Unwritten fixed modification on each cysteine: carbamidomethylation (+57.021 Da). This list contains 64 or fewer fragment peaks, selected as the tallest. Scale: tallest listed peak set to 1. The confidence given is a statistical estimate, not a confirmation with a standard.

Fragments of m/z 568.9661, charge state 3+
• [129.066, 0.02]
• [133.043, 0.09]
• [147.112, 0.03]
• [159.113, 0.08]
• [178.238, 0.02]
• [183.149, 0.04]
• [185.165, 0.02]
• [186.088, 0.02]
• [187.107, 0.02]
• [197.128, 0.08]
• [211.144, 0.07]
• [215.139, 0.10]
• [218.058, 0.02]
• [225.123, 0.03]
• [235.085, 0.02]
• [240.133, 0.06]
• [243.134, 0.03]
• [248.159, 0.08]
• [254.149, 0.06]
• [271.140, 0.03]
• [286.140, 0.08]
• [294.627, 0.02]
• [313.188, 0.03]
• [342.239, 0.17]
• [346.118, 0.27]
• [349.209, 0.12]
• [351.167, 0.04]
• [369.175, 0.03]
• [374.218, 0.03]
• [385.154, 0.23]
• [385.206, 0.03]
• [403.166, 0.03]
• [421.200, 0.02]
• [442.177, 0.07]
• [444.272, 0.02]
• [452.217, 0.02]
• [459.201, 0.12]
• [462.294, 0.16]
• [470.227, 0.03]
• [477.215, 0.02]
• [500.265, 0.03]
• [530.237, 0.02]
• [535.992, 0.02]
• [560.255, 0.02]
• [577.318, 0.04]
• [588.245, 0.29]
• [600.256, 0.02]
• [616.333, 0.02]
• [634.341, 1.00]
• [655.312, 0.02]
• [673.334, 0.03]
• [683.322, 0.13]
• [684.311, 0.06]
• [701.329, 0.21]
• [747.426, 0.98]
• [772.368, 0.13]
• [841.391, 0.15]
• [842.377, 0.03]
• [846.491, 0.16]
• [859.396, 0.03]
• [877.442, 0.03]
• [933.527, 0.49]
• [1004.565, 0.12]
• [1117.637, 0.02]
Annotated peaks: y1 (147.112) | y2 (248.159) | y3 (349.209) | y4 (462.294) | y5 (577.318) | y6 (634.341) | y7 (747.426) | y7^2 (374.218) | y8 (846.491) | y9 (933.527) | y10 (1004.565) | y11 (1117.637) | b2 (243.134) | b3 (403.166) | b5 (588.245) | b6 (701.329) | b7 (772.368) | b8 (859.396) | y6-18 (616.333) | b2-18 (225.123) | b3-18 (385.154) | b4-18 (442.177) | b6-18 (683.322) | b6-17 (684.311) | b8-18 (841.391) | b8-17 (842.377) | a2 (215.139) | a6 (673.334) | internal SV-28 (159.113) | internal GQ (186.088) | internal SV (187.107) | internal CG (218.058) | internal IGD (286.140) | internal QIA (313.188) | internal CGQ (346.118) | internal VIGD (385.206) | internal LCGQ (459.201) | imm. C(cam) (133.043)
Assignment: ELCGQIASVIGDLTTK
Match confidence: 99%
Competing matches: none
Formula: C72H125N19O26S | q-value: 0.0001 | Stretches of unproven order: E1-L2, G4-Q5

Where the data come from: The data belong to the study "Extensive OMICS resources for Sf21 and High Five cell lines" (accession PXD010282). Organisms in this study: Spodoptera frugiperda and Trichoplusia ni. The sample: strain: High Five; material: cells; extract: tryptic peptides, high pH reversed-phase prefractionated; method: MaxQuant Andromeda peak list, HCD FTMS. enzyme=trypsin. Fragment peaks have been charge-reduced to 1+ wherever their charge could be determined.